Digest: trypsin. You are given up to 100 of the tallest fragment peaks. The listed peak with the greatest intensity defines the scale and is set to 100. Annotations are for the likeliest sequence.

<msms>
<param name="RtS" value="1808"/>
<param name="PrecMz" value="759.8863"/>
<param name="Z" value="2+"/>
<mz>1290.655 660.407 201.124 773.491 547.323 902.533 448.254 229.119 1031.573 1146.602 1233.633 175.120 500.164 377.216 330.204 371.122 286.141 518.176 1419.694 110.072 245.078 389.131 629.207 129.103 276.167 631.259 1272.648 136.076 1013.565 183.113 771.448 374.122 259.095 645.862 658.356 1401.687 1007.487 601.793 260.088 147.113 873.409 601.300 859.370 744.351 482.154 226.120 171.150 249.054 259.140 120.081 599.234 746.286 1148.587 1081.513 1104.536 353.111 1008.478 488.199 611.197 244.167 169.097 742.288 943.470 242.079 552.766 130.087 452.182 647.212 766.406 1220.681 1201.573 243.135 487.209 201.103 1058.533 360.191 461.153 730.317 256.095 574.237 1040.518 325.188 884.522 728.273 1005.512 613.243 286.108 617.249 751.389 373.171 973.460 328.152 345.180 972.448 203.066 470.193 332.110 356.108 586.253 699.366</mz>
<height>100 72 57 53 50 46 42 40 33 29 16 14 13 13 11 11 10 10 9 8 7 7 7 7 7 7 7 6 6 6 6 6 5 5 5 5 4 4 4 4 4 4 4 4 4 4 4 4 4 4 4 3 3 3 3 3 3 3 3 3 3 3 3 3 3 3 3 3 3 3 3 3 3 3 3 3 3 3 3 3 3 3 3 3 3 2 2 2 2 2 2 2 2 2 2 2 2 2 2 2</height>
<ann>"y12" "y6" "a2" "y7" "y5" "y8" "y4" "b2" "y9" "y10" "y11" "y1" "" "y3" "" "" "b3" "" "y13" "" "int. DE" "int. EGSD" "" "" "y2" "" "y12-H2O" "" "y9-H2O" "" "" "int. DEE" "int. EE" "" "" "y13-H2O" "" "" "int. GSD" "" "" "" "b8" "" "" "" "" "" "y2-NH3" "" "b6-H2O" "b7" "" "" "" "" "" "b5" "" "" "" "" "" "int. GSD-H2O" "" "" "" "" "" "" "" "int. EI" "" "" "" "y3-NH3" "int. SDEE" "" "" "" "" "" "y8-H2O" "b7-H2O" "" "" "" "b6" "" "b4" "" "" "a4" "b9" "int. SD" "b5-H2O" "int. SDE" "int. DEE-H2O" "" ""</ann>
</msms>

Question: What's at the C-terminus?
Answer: Arginine (R).

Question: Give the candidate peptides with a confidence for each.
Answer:
1) VEGSDEEIIVATTR, confident, 99%

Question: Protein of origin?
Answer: Valine--tRNA ligase (ValRS, A0A0B4KF06), residues 316 to 329 (shared; other genes: 1).